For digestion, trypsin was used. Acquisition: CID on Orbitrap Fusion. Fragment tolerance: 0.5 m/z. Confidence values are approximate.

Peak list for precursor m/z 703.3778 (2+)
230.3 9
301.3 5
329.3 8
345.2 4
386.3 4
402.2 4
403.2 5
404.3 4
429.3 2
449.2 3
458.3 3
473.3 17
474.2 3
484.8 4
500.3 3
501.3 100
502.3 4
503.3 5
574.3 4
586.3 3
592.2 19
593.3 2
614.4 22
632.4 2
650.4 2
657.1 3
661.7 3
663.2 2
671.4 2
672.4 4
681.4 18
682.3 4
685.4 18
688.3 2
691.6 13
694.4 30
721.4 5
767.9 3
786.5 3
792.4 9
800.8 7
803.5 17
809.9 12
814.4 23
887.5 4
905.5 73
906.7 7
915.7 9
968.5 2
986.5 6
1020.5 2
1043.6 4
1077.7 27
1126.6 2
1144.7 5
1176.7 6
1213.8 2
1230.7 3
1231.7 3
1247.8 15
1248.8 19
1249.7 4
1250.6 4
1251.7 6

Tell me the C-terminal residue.
Arginine, symbol R.

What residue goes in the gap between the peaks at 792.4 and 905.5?
A residue mass of 113.1, that of leucine or isoleucine (L/I), matches the observed gap of 113.1.

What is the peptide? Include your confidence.
1. [TMT6plex]-VGDLAETAGTSR 99%

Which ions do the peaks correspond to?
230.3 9 ?
301.3 5 a1
329.3 8 b1
345.2 4 y3-H2O
386.3 4 b2
402.2 4 y4-H2O
403.2 5 y4-NH3
404.3 4 ?
429.3 2 ?
449.2 3 ?
458.3 3 ?
473.3 17 a3
474.2 3 ?
484.8 4 ?
500.3 3 ?
501.3 100 b3
502.3 4 b3 isotope
503.3 5 ?
574.3 4 y6-H2O
586.3 3 ?
592.2 19 y6
593.3 2 y6 isotope
614.4 22 b4
632.4 2 ?
650.4 2 ?
657.1 3 ?
661.7 3 ?
663.2 2 ?
671.4 2 ?
672.4 4 ?
681.4 18 ?
682.3 4 ?
685.4 18 b5
688.3 2 ?
691.6 13 ?
694.4 30 precursor-H2O++
721.4 5 y7
767.9 3 ?
786.5 3 a6
792.4 9 y8
800.8 7 ?
803.5 17 ?
809.9 12 ?
814.4 23 b6
887.5 4 ?
905.5 73 y9
906.7 7 ?
915.7 9 b7
968.5 2 b8-H2O
986.5 6 b8
1020.5 2 y10
1043.6 4 b9
1077.7 27 y11
1126.6 2 b10-H2O
1144.7 5 b10
1176.7 6 ?
1213.8 2 ?
1230.7 3 ?
1231.7 3 b11
1247.8 15 ?
1248.8 19 ?
1249.7 4 ?
1250.6 4 ?
1251.7 6 ?

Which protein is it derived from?
Divalent Anion:Na+ Symporter (PAPYR_10661, A0ABQ8UB76), residues 380 to 391.

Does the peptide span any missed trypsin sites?
Zero.

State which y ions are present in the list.
y6, y7, y8, y9, y10 and y11.

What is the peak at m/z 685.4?
For m/z 685.4, the assignment is b5: the first 5 residues (VGDLA), charge 1+.